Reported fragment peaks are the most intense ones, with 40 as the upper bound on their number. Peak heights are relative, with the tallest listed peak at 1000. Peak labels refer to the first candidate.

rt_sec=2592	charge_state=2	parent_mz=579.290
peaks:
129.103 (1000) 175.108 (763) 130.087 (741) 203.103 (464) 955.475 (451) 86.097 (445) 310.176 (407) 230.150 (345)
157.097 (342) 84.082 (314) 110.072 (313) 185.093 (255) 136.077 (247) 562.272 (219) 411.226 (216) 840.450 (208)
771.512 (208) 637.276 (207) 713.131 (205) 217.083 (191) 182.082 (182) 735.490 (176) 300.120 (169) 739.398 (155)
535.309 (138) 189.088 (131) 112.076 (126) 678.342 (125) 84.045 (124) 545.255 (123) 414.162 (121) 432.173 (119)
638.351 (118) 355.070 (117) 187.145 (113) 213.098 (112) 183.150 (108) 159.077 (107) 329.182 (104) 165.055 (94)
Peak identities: 84.082 (immonium K-NH3) | 86.097 (immonium L/I) | 136.077 (immonium Y) | 175.108 (a2) | 182.082 (y1) | 185.093 (b2-H2O) | 189.088 (int(TD-CO)) | 203.103 (b2) | 217.083 (int(TD)) | 230.150 (int(TK)) | 300.120 (b3-H2O) | 310.176 (y2) | 329.182 (int(TNI)) | 411.226 (y3) | 432.173 (int(DTTN)) | 638.351 (y5) | 739.398 (y6) | 840.450 (y7) | 955.475 (y8)
Sequences that fit:
1. TTDTTNITKY: very strong
Mods: none | Molecular formula: C49H80N12O20 | Monoisotopic mass: 1156.5612 Da | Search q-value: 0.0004 | Source protein: Probable maltase-glucoamylase 2 (MGAM2, Q2M2H8) | Taxon: Homo sapiens | Observed mass: 1156.565 Da | Order not shown by the fragments: N6-I7

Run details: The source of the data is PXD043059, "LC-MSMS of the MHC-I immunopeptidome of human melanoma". Material from Homo sapiens was analysed. Conditions of this sample: extract: MHC class I immunoprecipitated peptides. A protease was not used on the sample before the peptides were measured. The spectra were recorded on orbitrap.